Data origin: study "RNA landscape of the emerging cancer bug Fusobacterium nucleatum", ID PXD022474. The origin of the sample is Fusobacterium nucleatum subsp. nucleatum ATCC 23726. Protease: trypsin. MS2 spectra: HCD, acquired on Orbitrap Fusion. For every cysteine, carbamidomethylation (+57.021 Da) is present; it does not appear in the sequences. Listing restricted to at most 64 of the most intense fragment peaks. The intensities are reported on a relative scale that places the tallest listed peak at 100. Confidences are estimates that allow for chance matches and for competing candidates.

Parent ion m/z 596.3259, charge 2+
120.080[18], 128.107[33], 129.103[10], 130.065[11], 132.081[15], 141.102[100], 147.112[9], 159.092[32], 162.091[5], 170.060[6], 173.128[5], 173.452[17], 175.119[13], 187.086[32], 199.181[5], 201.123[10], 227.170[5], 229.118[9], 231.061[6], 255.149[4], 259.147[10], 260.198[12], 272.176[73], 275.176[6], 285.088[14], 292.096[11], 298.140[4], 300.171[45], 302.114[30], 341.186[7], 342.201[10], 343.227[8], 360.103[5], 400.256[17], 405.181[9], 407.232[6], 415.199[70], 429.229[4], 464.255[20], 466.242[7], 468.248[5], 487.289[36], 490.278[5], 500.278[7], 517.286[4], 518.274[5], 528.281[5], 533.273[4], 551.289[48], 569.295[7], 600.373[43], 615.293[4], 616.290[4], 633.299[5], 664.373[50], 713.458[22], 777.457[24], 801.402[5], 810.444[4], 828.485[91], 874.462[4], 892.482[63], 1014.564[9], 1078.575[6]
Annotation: {"147.112": "y_1 +K", "260.198": "y_2 +L", "407.232": "y_3 +M[Oxidation]", "464.255": "y_4 +G", "551.289": "y_5 +S", "664.373": "y_6 +L", "777.457": "y_7 +I", "892.482": "y_8 +D", "1078.575": "y_9 +W", "300.171": "b_2 +LW", "415.199": "b_3 +D", "528.281": "b_4 +I", "129.103": "y_1-H2O", "400.256": "y_4-CH4SO", "487.289": "y_5-CH4SO", "533.273": "y_5-H2O", "600.373": "y_6-CH4SO", "713.458": "y_7-CH4SO", "828.485": "y_8-CH4SO", "1014.564": "y_9-CH4SO", "272.176": "a_2", "173.128": "int. LS-CO", "201.123": "int. LS", "229.118": "int. DI", "292.096": "int. SGM[Oxidation]", "302.114": "int. WD", "342.201": "int. DIL", "405.181": "int. LSGM[Oxidation]", "159.092": "imm. W"}
Possible peptides:
#1 LWDILSGM[Oxidation]LK | 99%
Modifications: oxidation on M8; Formula: C55H90N12O15S; Observed mass: 1190.637 Da; Order not fixed by the main ion series: none